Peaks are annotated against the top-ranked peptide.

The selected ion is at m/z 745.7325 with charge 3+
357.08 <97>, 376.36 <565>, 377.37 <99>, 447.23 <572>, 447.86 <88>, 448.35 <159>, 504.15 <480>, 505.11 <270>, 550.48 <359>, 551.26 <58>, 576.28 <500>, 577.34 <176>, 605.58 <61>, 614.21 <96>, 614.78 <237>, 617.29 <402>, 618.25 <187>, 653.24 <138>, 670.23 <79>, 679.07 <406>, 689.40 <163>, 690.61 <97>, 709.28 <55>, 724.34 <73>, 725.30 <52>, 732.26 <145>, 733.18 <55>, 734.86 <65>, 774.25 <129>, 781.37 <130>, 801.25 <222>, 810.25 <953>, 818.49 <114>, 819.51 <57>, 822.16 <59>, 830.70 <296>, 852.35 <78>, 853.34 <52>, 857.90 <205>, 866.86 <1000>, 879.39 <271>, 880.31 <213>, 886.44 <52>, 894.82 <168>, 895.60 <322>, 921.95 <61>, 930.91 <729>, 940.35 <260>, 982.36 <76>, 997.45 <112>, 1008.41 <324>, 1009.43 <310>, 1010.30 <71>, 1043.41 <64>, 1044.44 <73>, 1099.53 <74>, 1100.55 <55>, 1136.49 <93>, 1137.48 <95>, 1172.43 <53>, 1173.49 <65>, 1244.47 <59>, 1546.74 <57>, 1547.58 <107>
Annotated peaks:
m/z 376.36: y1
m/z 447.23: y2
m/z 576.28: y3
m/z 689.40: y4
m/z 818.49: y5
m/z 1099.53: y8
m/z 550.48: y8^2
m/z 614.78: y9^2
m/z 679.07: y10^2
m/z 810.25: y12^2
m/z 866.86: y13^2
m/z 940.35: y14^2
m/z 997.45: y15^2
m/z 357.08: b3
m/z 504.15: b4
m/z 732.26: b6
m/z 879.39: b7
m/z 1008.41: b8
m/z 1136.49: b9
m/z 709.28: b12^2
m/z 1546.74: b13
m/z 774.25: b13^2
m/z 830.70: b14^2
m/z 894.82: b15^2
m/z 930.91: b16^2
m/z 1044.44: y16-H2O^2
m/z 617.29: b5 or b10^2
m/z 857.90: y13-NH3^2 or y13-H2O^2
m/z 377.37: y1 M+1
m/z 577.34: y3 M+1
m/z 733.18: b6 M+1
m/z 819.51: y5 M+1
m/z 1100.55: y8 M+1
ID: (ac)-SLNFLDFEQPIAELEAK(tmt)
How sure: near certain, 99%
Mods: acetylation on the N-terminus and a TMT 6/10/11-plex tag on K17
Precursor error: +3.7 ppm
Matched intensity: 73%
Cleavages seen: 13 of 16
Protein match: Acetyl-coenzyme A carboxylase carboxyl transferase subunit alpha (accA, P0ABD6)
Position in protein: 2-18

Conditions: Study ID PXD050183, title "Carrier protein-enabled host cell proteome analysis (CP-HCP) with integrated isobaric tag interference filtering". The sample comes from Escherichia coli. Recorded for this sample: strain: DH5-alpha; material: cell lysate digest; medium: LB broth. The peptides result from digestion with trypsin. The spectra come from Orbitrap Fusion, and fragmentation was by CID. MS2 resolution: low (0.5 m/z tolerance).